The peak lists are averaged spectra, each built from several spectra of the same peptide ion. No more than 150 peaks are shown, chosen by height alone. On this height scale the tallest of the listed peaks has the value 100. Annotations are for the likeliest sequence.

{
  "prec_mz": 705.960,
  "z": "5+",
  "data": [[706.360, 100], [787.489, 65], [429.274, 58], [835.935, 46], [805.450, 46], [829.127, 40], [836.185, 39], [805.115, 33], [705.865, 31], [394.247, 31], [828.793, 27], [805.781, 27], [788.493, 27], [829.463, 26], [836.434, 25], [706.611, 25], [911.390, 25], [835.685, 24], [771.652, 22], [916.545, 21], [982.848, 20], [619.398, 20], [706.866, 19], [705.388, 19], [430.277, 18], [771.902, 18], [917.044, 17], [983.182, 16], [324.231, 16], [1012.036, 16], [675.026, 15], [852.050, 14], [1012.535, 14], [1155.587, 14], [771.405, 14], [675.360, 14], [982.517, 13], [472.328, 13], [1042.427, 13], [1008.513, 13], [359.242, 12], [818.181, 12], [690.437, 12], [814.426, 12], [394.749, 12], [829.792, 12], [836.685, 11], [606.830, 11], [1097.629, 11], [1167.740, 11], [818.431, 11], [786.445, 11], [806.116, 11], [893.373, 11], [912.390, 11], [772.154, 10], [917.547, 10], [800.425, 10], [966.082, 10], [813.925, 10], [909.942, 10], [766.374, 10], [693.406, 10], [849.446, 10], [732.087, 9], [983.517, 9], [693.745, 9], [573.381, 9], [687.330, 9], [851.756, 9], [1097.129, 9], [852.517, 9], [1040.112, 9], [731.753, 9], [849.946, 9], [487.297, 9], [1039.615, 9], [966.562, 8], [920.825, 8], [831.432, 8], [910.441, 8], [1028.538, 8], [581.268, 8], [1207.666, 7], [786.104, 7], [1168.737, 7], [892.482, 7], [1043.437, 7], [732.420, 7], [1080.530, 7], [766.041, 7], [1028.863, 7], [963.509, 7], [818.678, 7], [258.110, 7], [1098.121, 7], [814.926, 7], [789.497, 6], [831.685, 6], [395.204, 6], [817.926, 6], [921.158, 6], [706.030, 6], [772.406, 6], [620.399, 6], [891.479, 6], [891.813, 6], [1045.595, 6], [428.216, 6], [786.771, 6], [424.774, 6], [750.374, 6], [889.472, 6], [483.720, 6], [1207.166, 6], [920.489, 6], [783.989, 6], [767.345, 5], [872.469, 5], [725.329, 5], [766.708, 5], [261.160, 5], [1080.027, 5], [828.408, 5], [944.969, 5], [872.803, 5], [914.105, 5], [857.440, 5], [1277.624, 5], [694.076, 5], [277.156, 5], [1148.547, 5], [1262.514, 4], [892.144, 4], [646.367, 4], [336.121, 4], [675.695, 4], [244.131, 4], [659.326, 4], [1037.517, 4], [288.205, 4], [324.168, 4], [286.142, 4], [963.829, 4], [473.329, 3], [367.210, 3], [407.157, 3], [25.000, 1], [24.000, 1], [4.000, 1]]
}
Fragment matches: 288.21 [y2], 359.24 [y3], 472.33 [y4], 619.40 [y5], 690.44 [y6], 787.49 [y7], 394.25 [y7++], 1167.74 [y11], 916.55 [y16++], 966.08 [y17++], 1039.62 [y18++], 693.41 [y18+++], 1097.13 [y19++], 731.75 [y19+++], 786.10 [y20+++], 1207.17 [y21++], 805.12 [y21+++], 828.79 [y22+++], 872.47 [y23+++], 891.48 [y24+++], 920.49 [y25+++], 963.51 [y26+++], 982.52 [y27+++], 258.11 [b3], 581.27 [b6], 767.35 [b8], 911.39 [b10], 1042.43 [b11], 893.37 [b10-H2O], 324.17 [internal SVH], 336.12 [internal GYD], 395.20 [internal ASVH], 407.16 [internal AGYD], 394.75 [y7++ isotope], 473.33 [y4 isotope], 620.40 [y5 isotope], 693.75 [y18+++ isotope], 694.08 [y18+++ 2nd isotope], 732.09 [y19+++ isotope], 732.42 [y19+++ 2nd isotope], 786.45 [y20+++ isotope], 786.77 [y20+++ 2nd isotope], 788.49 [y7 isotope], 789.50 [y7 2nd isotope], 805.45 [y21+++ isotope], 805.78 [y21+++ 2nd isotope], 806.12 [y21+++ 3rd isotope], 829.13 [y22+++ isotope], 829.46 [y22+++ 2nd isotope], 829.79 [y22+++ 3rd isotope], 872.80 [y23+++ isotope], 891.81 [y24+++ isotope], 892.14 [y24+++ 2nd isotope], 892.48 [y24+++ 3rd isotope], 912.39 [b10 isotope], 917.04 [y16++ isotope], 917.55 [y16++ 2nd isotope], 920.83 [y25+++ isotope], 921.16 [y25+++ 2nd isotope], 963.83 [y26+++ isotope], 982.85 [y27+++ isotope], 983.18 [y27+++ 2nd isotope], 983.52 [y27+++ 3rd isotope], 1040.11 [y18++ isotope], 1043.44 [b11 isotope], 1097.63 [y19++ isotope], 1098.12 [y19++ 2nd isotope], 1168.74 [y11 isotope], 1207.67 [y21++ isotope]
Matches:
* DAASVHGESGMAGYDFVEHNRKPLGIPAFLAIR	confident
Modifications: none; Calculated monoisotopic mass: 3524.7623 Da; Explained intensity: 47%

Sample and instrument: The biological source of the sample is Escherichia coli. MS/MS fragmentation: HCD.